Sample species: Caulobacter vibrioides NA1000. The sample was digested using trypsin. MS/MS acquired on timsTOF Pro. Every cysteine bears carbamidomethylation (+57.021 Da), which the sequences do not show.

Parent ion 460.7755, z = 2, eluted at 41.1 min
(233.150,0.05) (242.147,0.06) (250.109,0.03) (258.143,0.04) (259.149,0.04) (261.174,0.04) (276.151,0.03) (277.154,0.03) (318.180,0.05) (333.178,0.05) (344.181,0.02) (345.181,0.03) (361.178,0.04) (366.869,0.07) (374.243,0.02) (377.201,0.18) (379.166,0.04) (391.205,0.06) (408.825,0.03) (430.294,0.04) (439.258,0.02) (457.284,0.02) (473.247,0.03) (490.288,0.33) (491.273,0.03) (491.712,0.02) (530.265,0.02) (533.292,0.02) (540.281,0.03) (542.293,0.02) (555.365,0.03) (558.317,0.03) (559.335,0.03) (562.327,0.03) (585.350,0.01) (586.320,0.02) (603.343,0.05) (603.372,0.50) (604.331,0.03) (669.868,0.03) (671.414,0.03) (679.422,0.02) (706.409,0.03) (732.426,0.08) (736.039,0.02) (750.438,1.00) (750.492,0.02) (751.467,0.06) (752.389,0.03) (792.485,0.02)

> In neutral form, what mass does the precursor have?
Evaluating 2 × (m/z − 1.00728) gives 919.536 Da.

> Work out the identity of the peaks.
{"y2 +EK": 276.151, "y3 +T": 377.201, "y4 +L": 490.288, "y5 +L": 603.372, "y6 +F": 750.438, "b3 +GIF": 318.180, "y2-H2O": 258.143, "y5-H2O": 585.350, "y6-H2O": 732.426, "int. LTE": 344.181, "int. IFL": 374.243}

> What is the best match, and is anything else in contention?
GIFLLTEK
Certainty: almost certain

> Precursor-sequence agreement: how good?
Using the theoretical m/z of 460.7762, one obtains an error of -1.5 ppm.

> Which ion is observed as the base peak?
m/z 750.438 corresponds to y6, i.e. the last 6 residues (FLLTEK), charge 1+.

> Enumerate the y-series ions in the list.
y2, y3, y4, y5 and y6.

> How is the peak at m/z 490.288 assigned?
The peak at m/z 490.288 is assigned to y4, which represents the last 4 residues (LTEK), charge 1+.